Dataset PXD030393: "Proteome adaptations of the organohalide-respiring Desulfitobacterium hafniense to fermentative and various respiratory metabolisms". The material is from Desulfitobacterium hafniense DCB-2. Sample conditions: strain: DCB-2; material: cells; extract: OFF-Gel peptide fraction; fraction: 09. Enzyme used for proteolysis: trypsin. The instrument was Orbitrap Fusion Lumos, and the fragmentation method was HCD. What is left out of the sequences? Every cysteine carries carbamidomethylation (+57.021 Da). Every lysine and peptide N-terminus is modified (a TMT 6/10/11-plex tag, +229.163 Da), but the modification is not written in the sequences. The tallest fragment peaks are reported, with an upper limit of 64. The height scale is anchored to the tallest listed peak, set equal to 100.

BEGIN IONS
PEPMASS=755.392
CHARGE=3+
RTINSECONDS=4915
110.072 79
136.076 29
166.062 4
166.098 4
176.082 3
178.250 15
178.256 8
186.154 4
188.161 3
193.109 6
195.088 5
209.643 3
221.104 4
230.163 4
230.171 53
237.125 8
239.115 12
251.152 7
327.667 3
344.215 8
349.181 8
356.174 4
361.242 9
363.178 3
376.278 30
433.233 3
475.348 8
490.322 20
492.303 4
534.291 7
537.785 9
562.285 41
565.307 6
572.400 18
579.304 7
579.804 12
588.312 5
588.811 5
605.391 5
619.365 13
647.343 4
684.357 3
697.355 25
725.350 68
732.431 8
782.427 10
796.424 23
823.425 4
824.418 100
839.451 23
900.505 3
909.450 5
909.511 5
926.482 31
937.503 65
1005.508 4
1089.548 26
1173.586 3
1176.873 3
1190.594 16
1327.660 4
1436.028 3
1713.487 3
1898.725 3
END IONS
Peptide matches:
#1 NW(diox)YVIHTYSGYENK (fairly high)
PTMs: dioxidation on W2 | Calculated mass: 2263.1315 Da | Matched intensity: 79% | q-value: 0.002 | Precursor neutral mass: 2263.154 Da
Assigned peaks: b4 at 824.418; imm(H) at 110.072; b3 at 725.350; b5 at 937.503; whole tag at 230.171; b2 at 562.285; y6 at 926.482; y1 at 376.278; imm(Y) at 136.076; y7 at 1089.548; a3 at 697.355; a4 at 796.424; y5 at 839.451; y2 at 490.322; y8 at 1190.594; y3 at 619.365; int. HT at 239.115; y4 at 782.427; b6++ at 537.785; b1 at 344.215; a2 at 534.291; b7-H2O++ at 579.304; int. IH at 251.152; b7++ 13C at 588.811; a5 at 909.511; b7++ at 588.312; y6-NH3 at 909.450; int. HT-H2O at 221.104; y9 at 1327.660